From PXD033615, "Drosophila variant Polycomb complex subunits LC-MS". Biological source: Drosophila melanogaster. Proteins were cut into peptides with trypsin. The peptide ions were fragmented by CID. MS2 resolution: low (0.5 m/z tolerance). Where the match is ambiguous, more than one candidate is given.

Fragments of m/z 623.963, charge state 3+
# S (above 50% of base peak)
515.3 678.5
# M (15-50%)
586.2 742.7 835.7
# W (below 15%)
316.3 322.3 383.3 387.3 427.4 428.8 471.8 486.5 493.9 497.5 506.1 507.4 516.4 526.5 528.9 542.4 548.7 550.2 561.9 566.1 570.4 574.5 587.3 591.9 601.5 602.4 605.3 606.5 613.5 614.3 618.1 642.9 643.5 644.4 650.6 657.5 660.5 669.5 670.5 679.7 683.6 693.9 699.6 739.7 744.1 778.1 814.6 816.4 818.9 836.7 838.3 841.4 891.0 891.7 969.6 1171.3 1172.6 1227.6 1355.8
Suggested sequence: KAEDAPADEEDLAPPSSK
Assignment confidence: secure
Formula: C78H124N20O33; Intensity explained: 53%; Bonds covered: 4 of 17; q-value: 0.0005; Protein match: Jumonji, AT rich interactive domain protein 2 (Jarid2, Q9VT00); Measured neutral mass: 1868.867 Da
Peak annotations:
- y5 or b5, 515.3
- b10^2, 528.9
- y6 or b11^2, 586.2
- b12^2, 642.9
- y13^2 or b13^2, 678.5
- y7, 699.6
- y8, 814.6
- y16^2, 835.7